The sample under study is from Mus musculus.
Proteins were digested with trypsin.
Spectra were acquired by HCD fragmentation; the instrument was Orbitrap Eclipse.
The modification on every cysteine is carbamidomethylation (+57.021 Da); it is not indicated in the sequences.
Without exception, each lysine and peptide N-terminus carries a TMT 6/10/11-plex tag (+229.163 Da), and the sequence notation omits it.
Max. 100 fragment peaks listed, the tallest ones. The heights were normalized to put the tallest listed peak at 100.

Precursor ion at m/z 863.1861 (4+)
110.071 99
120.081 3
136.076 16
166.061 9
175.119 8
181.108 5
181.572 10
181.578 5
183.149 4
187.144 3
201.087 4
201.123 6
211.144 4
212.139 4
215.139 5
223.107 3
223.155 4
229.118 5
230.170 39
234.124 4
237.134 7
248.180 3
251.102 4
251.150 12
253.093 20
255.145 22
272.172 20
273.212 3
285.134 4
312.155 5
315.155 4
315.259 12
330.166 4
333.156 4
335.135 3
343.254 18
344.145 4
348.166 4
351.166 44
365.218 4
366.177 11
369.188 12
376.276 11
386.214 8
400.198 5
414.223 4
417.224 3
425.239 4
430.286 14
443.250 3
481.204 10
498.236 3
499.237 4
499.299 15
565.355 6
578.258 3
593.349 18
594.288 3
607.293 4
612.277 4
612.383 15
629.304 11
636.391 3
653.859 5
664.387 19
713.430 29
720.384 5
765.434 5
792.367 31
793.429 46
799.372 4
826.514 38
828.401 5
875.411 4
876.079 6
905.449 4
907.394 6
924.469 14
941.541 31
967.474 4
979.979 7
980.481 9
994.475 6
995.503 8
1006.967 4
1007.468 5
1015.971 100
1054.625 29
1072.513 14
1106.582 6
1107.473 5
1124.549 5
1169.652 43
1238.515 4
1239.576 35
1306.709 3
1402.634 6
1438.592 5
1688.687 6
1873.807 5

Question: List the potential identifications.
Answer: LSYAEMAEDYPRYPDIHDLDLTLLNPR (0.99)

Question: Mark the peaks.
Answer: 175.119: y1 | 272.172: y2 | 386.214: y3 | 499.299: y4 | 612.383: y5 | 713.430: y6 | 826.514: y7 | 941.541: y8 | 1054.625: y9 | 1169.652: y10 | 1306.709: y11 | 653.859: y11(2+) | 343.254: b1 | 430.286: b2 | 593.349: b3 | 664.387: b4 | 793.429: b5 | 924.469: b6 | 995.503: b7 | 1124.549: b8 | 1239.576: b9 | 1402.634: b10 | 828.401: b12(2+) | 1015.971: b15(2+) | 1072.513: b16(2+) | 799.372: b18(3+) | 875.411: b20(3+) | 255.145: y2-NH3 | 369.188: y3-NH3 | 1006.967: b15-H2O(2+) | 315.259: a1 | 565.355: a3 | 636.391: a4 | 765.434: a5 | 187.144: int. LT-CO | 201.087: int. AE | 201.123: int. DI-CO | 215.139: int. LT | 223.107: int. SY-CO | 223.155: int. IH-CO | 229.118: int. DI | 251.102: int. SY | 251.150: int. IH | 253.093: int. HD | 312.155: int. DLT-H2O | 330.166: int. DLT | 344.145: int. DLD | 366.177: int. DIH | 417.224: int. YPR | 443.250: int. LDLT | 481.204: int. DIHD | 578.258: int. PDIHD | 629.304: int. PRYPD | 110.071: imm H | 136.076: imm Y | 230.170: whole tag | 1007.468: b15-H2O(2+)+i

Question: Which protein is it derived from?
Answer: H(+)/Cl(-) exchange transporter 6 (Clcn6, O35454), residues 773 to 799; it is shared, with other genes numbering 1.

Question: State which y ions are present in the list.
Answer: y1, y2, y3, y4, y5, y6, y7, y8, y9, y10 and y11.

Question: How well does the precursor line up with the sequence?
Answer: Theoretical m/z 863.1867; mass error -0.7 ppm.

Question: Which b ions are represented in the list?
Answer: b1, b2, b3, b4, b5, b6, b7, b8, b9, b10, b12, b15, b16, b18 and b20.